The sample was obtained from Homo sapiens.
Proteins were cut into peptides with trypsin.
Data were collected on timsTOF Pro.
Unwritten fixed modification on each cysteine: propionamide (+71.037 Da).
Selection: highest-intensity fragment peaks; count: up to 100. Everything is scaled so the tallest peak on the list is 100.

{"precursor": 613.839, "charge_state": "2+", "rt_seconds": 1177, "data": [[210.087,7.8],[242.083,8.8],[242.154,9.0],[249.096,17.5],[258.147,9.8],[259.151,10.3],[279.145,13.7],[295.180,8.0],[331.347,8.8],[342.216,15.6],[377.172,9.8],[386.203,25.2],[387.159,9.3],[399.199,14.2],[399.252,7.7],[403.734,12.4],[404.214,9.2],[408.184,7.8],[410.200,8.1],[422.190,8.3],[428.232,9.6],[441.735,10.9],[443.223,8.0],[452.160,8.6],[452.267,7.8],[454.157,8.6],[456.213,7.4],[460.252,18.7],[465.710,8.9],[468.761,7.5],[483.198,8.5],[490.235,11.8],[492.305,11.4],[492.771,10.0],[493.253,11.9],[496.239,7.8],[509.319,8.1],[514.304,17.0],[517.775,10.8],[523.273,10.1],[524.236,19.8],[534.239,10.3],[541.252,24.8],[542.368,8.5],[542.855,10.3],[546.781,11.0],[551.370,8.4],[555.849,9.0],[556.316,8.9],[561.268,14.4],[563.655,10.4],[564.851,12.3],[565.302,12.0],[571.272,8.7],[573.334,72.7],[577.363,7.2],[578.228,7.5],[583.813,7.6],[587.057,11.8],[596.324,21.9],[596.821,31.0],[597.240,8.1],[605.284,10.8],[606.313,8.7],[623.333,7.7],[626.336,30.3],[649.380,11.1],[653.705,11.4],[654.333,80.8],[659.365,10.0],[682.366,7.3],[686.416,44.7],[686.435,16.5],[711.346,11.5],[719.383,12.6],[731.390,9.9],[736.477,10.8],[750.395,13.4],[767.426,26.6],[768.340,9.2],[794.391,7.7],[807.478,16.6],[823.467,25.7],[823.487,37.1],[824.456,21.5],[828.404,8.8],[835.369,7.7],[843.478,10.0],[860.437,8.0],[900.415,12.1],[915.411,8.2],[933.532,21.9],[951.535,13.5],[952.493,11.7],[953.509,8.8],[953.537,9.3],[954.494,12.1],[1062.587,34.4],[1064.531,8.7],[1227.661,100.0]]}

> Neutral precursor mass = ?
(m/z − 1.00728) × 2 = 1225.663 Da.

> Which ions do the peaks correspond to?
460.252 y4; 573.334 y5; 686.416 y6; 823.487 y7; 951.535 y8; 541.252 b4; 654.333 b5; 767.426 b6; 824.456 b7; 952.493 b8; 258.147 y2-NH3; 386.203 y3-NH3; 443.223 y4-NH3; 556.316 y5-NH3; 403.734 y7-NH3++; 1062.587 y9-NH3; 387.159 b3-NH3; 750.395 b6-NH3; 404.214 b7-NH3++; 626.336 a5

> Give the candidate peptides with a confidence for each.
FQQHILGQQK (prob. 0.99)